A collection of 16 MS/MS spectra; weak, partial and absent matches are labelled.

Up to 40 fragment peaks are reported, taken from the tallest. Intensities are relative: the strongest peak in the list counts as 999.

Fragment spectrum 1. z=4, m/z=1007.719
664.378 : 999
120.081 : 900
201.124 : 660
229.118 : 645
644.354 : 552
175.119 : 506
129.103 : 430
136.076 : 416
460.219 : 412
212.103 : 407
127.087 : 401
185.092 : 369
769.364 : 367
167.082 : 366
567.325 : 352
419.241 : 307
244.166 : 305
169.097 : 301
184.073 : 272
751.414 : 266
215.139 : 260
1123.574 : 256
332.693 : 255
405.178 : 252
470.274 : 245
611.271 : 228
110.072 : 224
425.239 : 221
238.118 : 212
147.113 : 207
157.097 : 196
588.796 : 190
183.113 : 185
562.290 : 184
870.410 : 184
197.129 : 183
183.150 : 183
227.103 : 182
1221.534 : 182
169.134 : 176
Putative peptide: S(+79.97)PSVNNLETFGATIPSYGMPSAPVTNGPNM(+15.99)FSPPPPTR as its M+2 isotope
Reliability: 15%
Alternative assignments: SPSVNNLETFGATIPSY(+79.97)GMPSAPVTNGPNM(+15.99)FSPPPPTR as its M+2 isotope, 15%; SPS(+79.97)VNNLETFGATIPSYGMPSAPVTNGPNM(+15.99)FSPPPPTR as its M+2 isotope, 10%; SPS(+79.97)VNNLETFGATIPSYGM(+15.99)PSAPVTNGPNMFSPPPPTR as its M+2 isotope, 5%; other, 55%
The site of the modification is ambiguous.
Annotation (top candidate):
  120.081 immonium F
  136.076 immonium Y
  167.082 b2-H3PO4
  175.119 y1
  332.693 y6^2
  405.178 int. PSYG
  470.274 y4
  567.325 y5
  664.378 y6
  751.414 y7

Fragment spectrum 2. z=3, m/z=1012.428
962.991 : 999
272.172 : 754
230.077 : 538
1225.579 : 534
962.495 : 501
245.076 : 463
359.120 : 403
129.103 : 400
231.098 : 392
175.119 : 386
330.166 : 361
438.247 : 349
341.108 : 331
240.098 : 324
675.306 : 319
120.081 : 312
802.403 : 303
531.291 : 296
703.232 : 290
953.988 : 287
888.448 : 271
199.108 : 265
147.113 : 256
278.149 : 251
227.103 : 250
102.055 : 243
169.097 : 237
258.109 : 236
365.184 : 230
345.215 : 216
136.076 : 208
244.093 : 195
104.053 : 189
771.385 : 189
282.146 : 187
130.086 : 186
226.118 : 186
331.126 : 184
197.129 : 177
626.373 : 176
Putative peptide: GGDEQPEGFEDATPTTSGPSSGHS(+79.97)PTRPR as its M+1 isotope
Reliability: 45%
Alternative assignments: GGDEQPEGFEDATPTTSGPSS(+79.97)GHSPTRPR as its M+1 isotope, 10%; GGDEQPEGFEDATPTTS(+79.97)GPSSGHSPTRPR as its M+1 isotope, 10%; GGDEQPEGFEDATPTTSGPS(+79.97)SGHSPTRPR as its M+1 isotope, 10%; other, 25%
The site of the modification is ambiguous.
Annotation (top candidate):
  102.055 immonium E
  120.081 immonium F
  175.119 y1
  230.077 b3
  272.172 y2
  331.126 a4
  341.108 b4-H2O
  359.120 b4
  626.373 y5
  802.403 y16-H3PO4^2
  888.448 y18-H3PO4^2
  1225.579 y24-H3PO4^2

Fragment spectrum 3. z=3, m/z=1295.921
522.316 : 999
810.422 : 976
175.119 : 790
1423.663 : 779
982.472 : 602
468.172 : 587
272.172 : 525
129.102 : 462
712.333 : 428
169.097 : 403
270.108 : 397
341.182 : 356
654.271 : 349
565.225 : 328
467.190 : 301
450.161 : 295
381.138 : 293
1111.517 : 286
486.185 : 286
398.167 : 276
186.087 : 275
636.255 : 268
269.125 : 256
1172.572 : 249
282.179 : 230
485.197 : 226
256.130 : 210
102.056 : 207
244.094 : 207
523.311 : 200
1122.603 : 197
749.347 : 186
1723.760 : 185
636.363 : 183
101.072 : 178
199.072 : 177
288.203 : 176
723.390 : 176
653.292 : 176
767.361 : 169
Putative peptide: QGTESPALATSSTPDKPAS(+79.97)LAAGNEPSQEGDSSNPHIR as its M+1 isotope
Reliability: 65%
Alternative assignments: QGTESPALATSST(+79.97)PDKPASLAAGNEPSQEGDSSNPHIR as its M+1 isotope, 10%; QGTESPALATSS(+79.97)TPDKPASLAAGNEPSQEGDSSNPHIR as its M+1 isotope, 5%; QGTESPALATS(+79.97)STPDKPASLAAGNEPSQEGDSSNPHIR as its M+1 isotope, 5%; other, 15%
The site of the modification is ambiguous.
Annotation (top candidate):
  101.072 a1
  102.056 immonium E
  169.097 int. PA
  175.119 y1
  186.087 b2
  244.094 int. NE
  256.130 int. SPA
  269.125 b3-H2O
  270.108 b3-NH3
  282.179 int. PAL
  288.203 y2
  341.182 int. PDK
  398.167 b4-H2O
  485.197 b5-H2O
  486.185 b5-NH3
  522.316 y4
  636.363 y5
  653.292 b7-H2O
  654.271 b7-NH3
  712.333 y13^2
  723.390 y6
  767.361 b8-NH3
  810.422 y7
  982.472 y9
  1111.517 y10
  1172.572 y23-H3PO4^2
  1423.663 y13
  1723.760 y16

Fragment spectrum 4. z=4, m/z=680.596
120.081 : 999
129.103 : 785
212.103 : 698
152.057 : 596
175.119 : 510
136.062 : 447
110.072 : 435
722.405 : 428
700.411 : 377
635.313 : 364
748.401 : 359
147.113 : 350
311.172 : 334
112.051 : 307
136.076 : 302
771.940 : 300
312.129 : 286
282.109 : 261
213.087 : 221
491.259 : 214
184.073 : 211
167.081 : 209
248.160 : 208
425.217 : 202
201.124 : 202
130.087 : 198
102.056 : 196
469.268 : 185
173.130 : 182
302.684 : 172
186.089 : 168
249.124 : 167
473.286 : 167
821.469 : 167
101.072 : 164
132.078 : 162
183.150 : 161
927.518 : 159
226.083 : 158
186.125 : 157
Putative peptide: NQS(+79.97)LSANAPNVVLTDKVRPEWATK as its M+1 isotope
Reliability: 65%
Alternative assignments: NQS(+79.97)LSANAPN(+0.98)VVLTDKVRPEWATK, 15%; NQSLS(+79.97)ANAPNVVLTDKVRPEWATK as its M+1 isotope, 10%; other, 10%
Annotation (top candidate):
  101.072 immonium Q
  102.056 immonium E
  129.103 y1-H2O
  130.087 y1-NH3
  147.113 y1
  226.083 b2-NH3
  248.160 y2
  312.129 b3-H3PO4
  425.217 b4-H3PO4
  722.405 y12^2
  771.940 y13^2
  821.469 y14^2

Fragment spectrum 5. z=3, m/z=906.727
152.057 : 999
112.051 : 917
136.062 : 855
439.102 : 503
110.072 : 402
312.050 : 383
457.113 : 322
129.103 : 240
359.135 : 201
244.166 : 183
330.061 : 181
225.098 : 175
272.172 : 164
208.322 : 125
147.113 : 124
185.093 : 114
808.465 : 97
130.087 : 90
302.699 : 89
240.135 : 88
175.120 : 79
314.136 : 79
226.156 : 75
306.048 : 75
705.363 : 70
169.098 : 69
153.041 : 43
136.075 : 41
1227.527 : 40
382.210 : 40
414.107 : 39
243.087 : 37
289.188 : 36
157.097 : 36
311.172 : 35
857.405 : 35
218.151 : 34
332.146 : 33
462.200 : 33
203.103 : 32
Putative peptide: HSVT(+79.97)APSRTSNGYDSANGEPSYNPK as its M+2 isotope
Reliability: 20%
Alternative assignments: HSVTAPSRTSNGYDS(+79.97)ANGEPSYNPK as its M+2 isotope, 15%; HSVTAPSRTSNGY(+79.97)DSANGEPSYNPK as its M+2 isotope, 5%; other, 60%
The site of the modification is ambiguous.
Annotation (top candidate):
  110.072 immonium H
  129.103 y1-H2O
  130.087 y1-NH3
  136.075 immonium Y
  147.113 y1
  225.098 b2
  226.156 y2-H2O
  244.166 y2
  705.363 y6

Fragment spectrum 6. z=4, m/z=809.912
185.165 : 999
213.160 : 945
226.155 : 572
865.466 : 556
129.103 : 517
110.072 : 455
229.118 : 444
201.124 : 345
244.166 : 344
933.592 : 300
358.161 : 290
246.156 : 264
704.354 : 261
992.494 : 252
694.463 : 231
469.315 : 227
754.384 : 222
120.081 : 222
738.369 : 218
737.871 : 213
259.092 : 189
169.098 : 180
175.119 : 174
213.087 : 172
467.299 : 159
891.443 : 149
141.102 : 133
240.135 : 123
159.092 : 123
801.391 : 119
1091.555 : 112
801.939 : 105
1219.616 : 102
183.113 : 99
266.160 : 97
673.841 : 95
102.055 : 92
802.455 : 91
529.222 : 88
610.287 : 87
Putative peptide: VLVEEVEDEDLHKPVSSSET(+79.97)PAAPKPKPK as its M+1 isotope
Reliability: 40%
Alternative assignments: VLVEEVEDEDLHKPVS(+79.97)SSETPAAPKPKPK as its M+1 isotope, 15%; VLVEEVEDEDLHKPVSS(+79.97)SETPAAPKPKPK as its M+1 isotope, 15%; VLVEEVEDEDLHKPVSSS(+79.97)ETPAAPKPKPK as its M+1 isotope, 15%
The site of the modification is ambiguous.
Annotation (top candidate):
  102.055 immonium E
  110.072 immonium H
  129.103 y1-H2O
  185.165 a2
  213.160 b2
  226.155 y2-H2O
  240.135 int. PAA
  244.166 y2
  358.161 int. VEE
  467.299 y9^2
  469.315 y4
  694.463 y6
  933.592 y9
  1219.616 y22^2

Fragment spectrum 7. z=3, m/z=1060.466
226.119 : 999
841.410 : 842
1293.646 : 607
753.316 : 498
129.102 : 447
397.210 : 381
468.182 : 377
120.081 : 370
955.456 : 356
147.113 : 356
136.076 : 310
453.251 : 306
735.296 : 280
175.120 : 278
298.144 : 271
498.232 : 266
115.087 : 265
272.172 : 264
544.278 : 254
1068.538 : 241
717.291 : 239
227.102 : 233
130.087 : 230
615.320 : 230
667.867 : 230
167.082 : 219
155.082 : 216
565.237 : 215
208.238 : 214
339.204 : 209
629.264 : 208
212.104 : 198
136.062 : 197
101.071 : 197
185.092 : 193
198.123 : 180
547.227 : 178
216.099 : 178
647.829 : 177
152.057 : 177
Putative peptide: STSGGGGPSTPGGTANMSGAAT(+79.97)PQLNPEAFSYK as its M+2 isotope
Reliability: 40%
Alternative assignments: STSGGGGPST(+79.97)PGGTANMSGAATPQLNPEAFSYK as its M+2 isotope, 15%; STSGGGGPS(+79.97)TPGGTANMSGAATPQLNPEAFSYK as its M+2 isotope, 10%; STSGGGGPSTPGGTANMS(+79.97)GAATPQLNPEAFSYK as its M+2 isotope, 5%; other, 30%
The site of the modification is ambiguous.
Annotation (top candidate):
  101.071 immonium Q
  120.081 immonium F
  129.102 y1-H2O
  130.087 y1-NH3
  136.076 immonium Y
  147.113 y1
  212.104 int. GGP
  216.099 int. GGT
  339.204 int. PQL
  397.210 y3
  498.232 int. PGGTAN
  544.278 y4
  615.320 y5
  841.410 y7
  955.456 y8
  1068.538 y9
  1293.646 y11

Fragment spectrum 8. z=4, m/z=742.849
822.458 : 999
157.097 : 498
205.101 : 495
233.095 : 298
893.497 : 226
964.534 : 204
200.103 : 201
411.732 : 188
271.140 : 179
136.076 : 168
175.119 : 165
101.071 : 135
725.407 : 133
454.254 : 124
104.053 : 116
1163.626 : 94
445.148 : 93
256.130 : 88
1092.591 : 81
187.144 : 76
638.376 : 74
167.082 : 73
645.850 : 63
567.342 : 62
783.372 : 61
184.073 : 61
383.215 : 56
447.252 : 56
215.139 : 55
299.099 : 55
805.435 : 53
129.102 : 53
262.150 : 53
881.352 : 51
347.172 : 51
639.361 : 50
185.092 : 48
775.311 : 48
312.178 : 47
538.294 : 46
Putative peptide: TMMDGGSLPS(+79.97)PTYTATIAQAAPSAIAAHR as its M+1 isotope
Reliability: 40%
Alternative assignments: TMMDGGS(+79.97)LPSPTYTATIAQAAPSAIAAHR as its M+1 isotope, 20%; TMMDGGSLPSPTY(+79.97)TATIAQAAPSAIAAHR as its M+1 isotope, 10%; TMMDGGSLPSPT(+79.97)YTATIAQAAPSAIAAHR as its M+1 isotope, 5%; other, 25%
The site of the modification is ambiguous.
Annotation (top candidate):
  101.071 immonium Q
  104.053 immonium M
  136.076 immonium Y
  157.097 int. PS-CO
  167.082 int. PS-H2O
  175.119 y1
  185.092 int. PS
  187.144 int. TI-CO
  200.103 int. AQ
  205.101 a2
  215.139 int. TI
  233.095 b2
  256.130 int. APS
  271.140 int. AQA
  312.178 y2
  383.215 y3
  411.732 y8^2
  447.252 y9^2
  454.254 y4
  567.342 y5
  638.376 y6
  725.407 y7
  775.311 b8-H2O
  805.435 y8-NH3
  822.458 y8
  893.497 y9
  964.534 y10
  1092.591 y11
  1163.626 y12

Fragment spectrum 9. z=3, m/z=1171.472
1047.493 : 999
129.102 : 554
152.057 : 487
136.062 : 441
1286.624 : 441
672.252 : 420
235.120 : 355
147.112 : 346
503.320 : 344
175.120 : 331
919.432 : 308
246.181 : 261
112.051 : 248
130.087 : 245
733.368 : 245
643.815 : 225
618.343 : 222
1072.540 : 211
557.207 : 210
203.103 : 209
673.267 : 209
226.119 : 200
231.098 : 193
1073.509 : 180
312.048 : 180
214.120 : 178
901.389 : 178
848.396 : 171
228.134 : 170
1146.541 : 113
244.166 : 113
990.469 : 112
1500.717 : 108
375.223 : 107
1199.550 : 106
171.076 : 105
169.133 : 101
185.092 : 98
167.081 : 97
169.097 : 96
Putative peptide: TEPHS(+79.97)GNVS(+79.97)EAGDLASTTDVAS(+79.97)VGAADDDKEVK
Reliability: 70%
Alternative assignments: T(+79.97)EPHSGNVS(+79.97)EAGDLASTTDVAS(+79.97)VGAADDDKEVK, 5%; T(+79.97)EPHS(+79.97)GNVSEAGDLASTTDVAS(+79.97)VGAADDDKEVK, 5%; other, 20%
The site of the modification is ambiguous.
Annotation (top candidate):
  129.102 y1-H2O
  130.087 y1-NH3
  147.112 y1
  203.103 a2
  228.134 int. VGA
  231.098 b2
  235.120 int. PH
  246.181 y2
  375.223 y3
  503.320 y4
  618.343 y5
  643.815 y13-H3PO4^2
  672.252 b13-H3PO4^2
  733.368 y6
  848.396 y7
  919.432 y8
  990.469 y9
  1047.493 y10
  1073.509 y22-H3PO4^2
  1286.624 y13-H3PO4
  1500.717 y15-H3PO4

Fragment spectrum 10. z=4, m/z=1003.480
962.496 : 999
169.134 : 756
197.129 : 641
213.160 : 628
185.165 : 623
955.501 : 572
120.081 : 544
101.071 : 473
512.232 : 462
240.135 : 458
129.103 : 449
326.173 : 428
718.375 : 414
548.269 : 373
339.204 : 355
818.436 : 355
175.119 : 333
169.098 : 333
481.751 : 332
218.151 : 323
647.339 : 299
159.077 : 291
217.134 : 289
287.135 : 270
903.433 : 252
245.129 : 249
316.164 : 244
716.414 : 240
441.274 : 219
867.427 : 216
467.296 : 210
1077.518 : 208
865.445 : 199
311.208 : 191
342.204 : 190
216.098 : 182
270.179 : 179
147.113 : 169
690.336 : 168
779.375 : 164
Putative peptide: TGQSATSNRPMS(+79.97)PASITSQSKPAAVPVEADPFAVNTDAK as its M+2 isotope
Reliability: 60%
Alternative assignments: TGQSATSNRPMSPAS(+79.97)ITSQSKPAAVPVEADPFAVNTDAK as its M+2 isotope, 5%; TGQSATSNRPMSPASITS(+79.97)QSKPAAVPVEADPFAVNTDAK as its M+2 isotope, 5%; other, 30%
The site of the modification is ambiguous.
Annotation (top candidate):
  101.071 immonium Q
  120.081 immonium F
  129.103 y1-H2O
  147.113 y1
  159.077 b2
  218.151 y2
  240.135 int. PAA
  287.135 b3
  316.164 int. PFA
  326.173 int. PVE
  339.204 int. PAAV
  481.751 y9^2
  548.269 y5
  647.339 y6
  718.375 y7
  865.445 y8
  903.433 b9
  962.496 y9
  1077.518 y10

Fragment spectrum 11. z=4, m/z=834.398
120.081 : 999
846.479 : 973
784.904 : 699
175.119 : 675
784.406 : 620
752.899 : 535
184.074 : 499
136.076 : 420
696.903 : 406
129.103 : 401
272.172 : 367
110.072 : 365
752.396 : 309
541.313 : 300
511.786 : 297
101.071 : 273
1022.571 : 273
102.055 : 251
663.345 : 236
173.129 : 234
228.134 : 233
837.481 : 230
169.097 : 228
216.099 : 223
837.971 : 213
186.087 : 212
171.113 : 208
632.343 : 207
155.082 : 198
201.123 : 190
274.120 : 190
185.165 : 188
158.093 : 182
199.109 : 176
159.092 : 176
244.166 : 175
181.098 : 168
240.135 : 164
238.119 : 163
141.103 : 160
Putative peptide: NADEMGDSVSDLS(+79.97)QLPTTPTISTRPGPTPLR as its M+1 isotope
Reliability: 25%
Alternative assignments: NADEMGDS(+79.97)VSDLSQLPTTPTISTRPGPTPLR as its M+1 isotope, 15%; NADEMGDSVS(+79.97)DLSQLPTTPTISTRPGPTPLR as its M+1 isotope, 15%; other, 45%
The site of the modification is ambiguous.
Annotation (top candidate):
  101.071 immonium Q
  102.055 immonium E
  158.093 a2
  175.119 y1
  186.087 b2
  541.313 y10^2
  696.903 y13^2
  837.481 y16-H2O^2
  837.971 y16-NH3^2
  846.479 y16^2

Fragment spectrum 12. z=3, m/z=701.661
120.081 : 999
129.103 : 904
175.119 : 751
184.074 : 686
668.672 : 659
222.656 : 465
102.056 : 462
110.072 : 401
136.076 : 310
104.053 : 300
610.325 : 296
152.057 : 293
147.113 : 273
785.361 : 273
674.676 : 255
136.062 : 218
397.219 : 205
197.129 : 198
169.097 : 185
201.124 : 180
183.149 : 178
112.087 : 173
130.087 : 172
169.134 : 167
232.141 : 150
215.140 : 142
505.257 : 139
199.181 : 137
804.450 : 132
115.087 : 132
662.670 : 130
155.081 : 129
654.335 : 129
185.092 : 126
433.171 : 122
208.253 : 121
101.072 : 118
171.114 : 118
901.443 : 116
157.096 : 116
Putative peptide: MPTRTES(+79.97)PLSEFSDLRR as its M+1 isotope
Reliability: 50%
Alternative assignments: MPTRT(+79.97)ESPLSEFSDLRR as its M+1 isotope, 15%; MPT(+79.97)RTESPLSEFSDLRR as its M+1 isotope, 10%; other, 25%
The site of the modification is ambiguous.
Annotation (top candidate):
  102.056 immonium E
  104.053 immonium M
  112.087 immonium R-NH3
  120.081 immonium F
  175.119 y1
  222.656 y3^2
  397.219 y6^2
  433.171 b7-H2O^2
  505.257 y8^2
  610.325 y10^2
  668.672 prec-H3PO4^3
  785.361 b7-H3PO4

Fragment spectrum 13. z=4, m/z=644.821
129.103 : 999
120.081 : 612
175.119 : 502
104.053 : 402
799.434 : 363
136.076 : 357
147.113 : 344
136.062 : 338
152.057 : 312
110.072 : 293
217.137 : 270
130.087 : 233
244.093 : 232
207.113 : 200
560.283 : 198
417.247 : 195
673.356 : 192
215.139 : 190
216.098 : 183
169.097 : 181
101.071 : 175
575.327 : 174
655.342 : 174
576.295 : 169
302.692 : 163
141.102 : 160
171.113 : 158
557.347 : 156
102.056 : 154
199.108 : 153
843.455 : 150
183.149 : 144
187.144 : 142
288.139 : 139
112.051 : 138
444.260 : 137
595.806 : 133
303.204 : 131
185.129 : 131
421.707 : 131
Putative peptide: KLN(+0.98)S(+79.97)QTIGVMITASHNPAVDNGVK as its M+1 isotope
Reliability: 35%
Alternative assignments: KLNS(+79.97)Q(+0.98)TIGVMITASHNPAVDNGVK as its M+1 isotope, 10%; KLNSQTIGVMITAS(+79.97)HNPAVDNGVK as its M+2 isotope, 5%; other, 50%
Annotation (top candidate):
  101.071 immonium Q
  104.053 immonium M
  110.072 immonium H
  129.103 y1-H2O
  130.087 y1-NH3
  147.113 y1
  288.139 int. GVM
  303.204 y3
  417.247 y4
  560.283 y11-H2O^2
  595.806 y12-H2O^2
  655.342 b6-H3PO4
  799.434 y8

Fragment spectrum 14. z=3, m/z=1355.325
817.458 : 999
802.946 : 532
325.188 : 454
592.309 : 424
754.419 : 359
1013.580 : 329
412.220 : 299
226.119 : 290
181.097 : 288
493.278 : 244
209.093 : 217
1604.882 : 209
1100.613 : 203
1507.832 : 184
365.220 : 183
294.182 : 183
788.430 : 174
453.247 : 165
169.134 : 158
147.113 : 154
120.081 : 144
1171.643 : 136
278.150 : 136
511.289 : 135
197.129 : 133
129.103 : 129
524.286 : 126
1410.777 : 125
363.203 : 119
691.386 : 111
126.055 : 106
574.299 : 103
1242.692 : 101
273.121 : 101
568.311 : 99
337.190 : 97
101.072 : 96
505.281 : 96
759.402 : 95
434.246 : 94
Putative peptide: SMSGQSFDDVFGPSLNVPVQS(+79.97)PTPPPAAASPVPQVQAFK as its M+2 isotope
Reliability: 40%
Alternative assignments: SMSGQS(+79.97)FDDVFGPSLNVPVQSPTPPPAAASPVPQVQAFK as its M+2 isotope, 15%; SMS(+79.97)GQSFDDVFGPSLNVPVQSPTPPPAAASPVPQVQAFK as its M+2 isotope, 10%; S(+79.97)MSGQSFDDVFGPSLNVPVQSPTPPPAAASPVPQVQAFK as its M+2 isotope, 10%; other, 25%
The site of the modification is ambiguous.
Annotation (top candidate):
  101.072 immonium Q
  120.081 immonium F
  129.103 y1-H2O
  147.113 y1
  169.134 int. VP-CO
  197.129 int. VP
  226.119 int. PQ
  273.121 int. SGQ
  294.182 y2
  325.188 int. PVQ
  337.190 int. PPAA
  363.203 int. PPPA
  365.220 y3
  412.220 int. PSLN
  453.247 int. PQVQ
  493.278 y4
  505.281 int. PPPAAA
  511.289 int. PSLNV
  524.286 int. PQVQA
  754.419 y15^2
  802.946 y16^2
  817.458 y7
  1013.580 y9
  1100.613 y10
  1171.643 y11
  1242.692 y12
  1410.777 y14
  1507.832 y15
  1604.882 y16

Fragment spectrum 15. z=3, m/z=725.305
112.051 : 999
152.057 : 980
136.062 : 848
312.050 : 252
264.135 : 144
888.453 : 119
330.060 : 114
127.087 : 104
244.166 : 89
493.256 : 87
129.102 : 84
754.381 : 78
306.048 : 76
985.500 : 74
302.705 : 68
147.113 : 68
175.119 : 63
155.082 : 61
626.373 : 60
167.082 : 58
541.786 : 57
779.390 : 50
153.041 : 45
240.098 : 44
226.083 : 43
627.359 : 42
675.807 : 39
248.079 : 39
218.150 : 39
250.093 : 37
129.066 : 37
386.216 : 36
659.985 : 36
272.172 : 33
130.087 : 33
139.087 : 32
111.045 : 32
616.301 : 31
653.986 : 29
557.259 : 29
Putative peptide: no confident match

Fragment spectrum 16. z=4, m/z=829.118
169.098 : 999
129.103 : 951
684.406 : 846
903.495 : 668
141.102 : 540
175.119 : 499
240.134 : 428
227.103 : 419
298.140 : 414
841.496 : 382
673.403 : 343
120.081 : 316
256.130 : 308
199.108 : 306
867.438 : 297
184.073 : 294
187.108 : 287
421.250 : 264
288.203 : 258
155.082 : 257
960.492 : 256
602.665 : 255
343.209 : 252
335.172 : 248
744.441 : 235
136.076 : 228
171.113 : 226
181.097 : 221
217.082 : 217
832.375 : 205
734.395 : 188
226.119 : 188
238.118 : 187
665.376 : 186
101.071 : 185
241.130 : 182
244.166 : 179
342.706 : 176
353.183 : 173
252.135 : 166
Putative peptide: GLELHATGGS(+79.97)ASQEQYEPEAPAS(+79.97)PAGGISALR as its M+2 isotope
Reliability: 10%
Alternative assignments: GLELHAT(+79.97)GGSASQEQYEPEAPAS(+79.97)PAGGISALR as its M+2 isotope, 10%; GLELHATGGSAS(+79.97)QEQYEPEAPAS(+79.97)PAGGISALR as its M+2 isotope, 10%; GLELHAT(+79.97)GGSAS(+79.97)QEQYEPEAPASPAGGISALR as its M+2 isotope, 5%; other, 65%
The site of the modification is ambiguous.
Annotation (top candidate):
  101.071 immonium Q
  136.076 immonium Y
  171.113 b2
  175.119 y1
  288.203 y2
  421.250 y9^2
  673.403 y7
  744.441 y8
  841.496 y9

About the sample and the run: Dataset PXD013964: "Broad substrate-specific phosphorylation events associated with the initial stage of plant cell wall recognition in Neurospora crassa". The sample was sourced from Neurospora crassa. The sample was digested using trypsin. For these measurements the instrument was Q Exactive.